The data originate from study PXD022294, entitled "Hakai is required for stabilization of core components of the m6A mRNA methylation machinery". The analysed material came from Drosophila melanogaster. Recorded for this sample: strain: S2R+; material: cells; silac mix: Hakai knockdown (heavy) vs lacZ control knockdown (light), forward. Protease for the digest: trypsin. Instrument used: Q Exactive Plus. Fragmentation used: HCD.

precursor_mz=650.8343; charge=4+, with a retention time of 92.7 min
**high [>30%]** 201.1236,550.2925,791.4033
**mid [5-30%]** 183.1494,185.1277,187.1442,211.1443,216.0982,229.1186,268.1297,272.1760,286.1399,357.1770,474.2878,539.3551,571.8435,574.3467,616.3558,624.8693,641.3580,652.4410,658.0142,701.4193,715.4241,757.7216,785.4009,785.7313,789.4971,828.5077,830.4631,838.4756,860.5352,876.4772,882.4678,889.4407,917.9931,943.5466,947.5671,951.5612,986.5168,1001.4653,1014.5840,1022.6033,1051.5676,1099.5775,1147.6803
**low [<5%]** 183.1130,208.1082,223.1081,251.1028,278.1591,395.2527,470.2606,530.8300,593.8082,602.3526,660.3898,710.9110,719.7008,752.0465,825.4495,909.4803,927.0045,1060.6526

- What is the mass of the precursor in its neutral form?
  By the relation M = (m/z − 1.00728) × 4, M is 2599.308 Da.

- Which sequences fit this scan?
  DITNNAHANGGDTATSLSAHIQILR[Label:13C(6)15N(4)]
Chance of being right: 0.99
Alternatives: none found

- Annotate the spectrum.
  185.1277: y1
201.1236: a2
216.0982: internal TN
229.1186: b2
395.2527: y6^2
474.2878: y8^2
530.8300: y9^2
539.3551: y4
574.3467: y10^2
593.8082: y23^4
616.3558: y11-NH3^2
624.8693: y11^2
652.4410: y5
658.0142: y19^3
660.3898: y12^2
710.9110: y13^2
719.7008: y21^3
757.7216: y22^3
789.4971: y6
791.4033: y23^3
825.4495: y16^2
860.5352: y7
882.4678: y17^2
909.4803: y18-NH3^2
917.9931: y18^2
947.5671: y8
986.5168: y19^2
1060.6526: y9
1147.6803: y10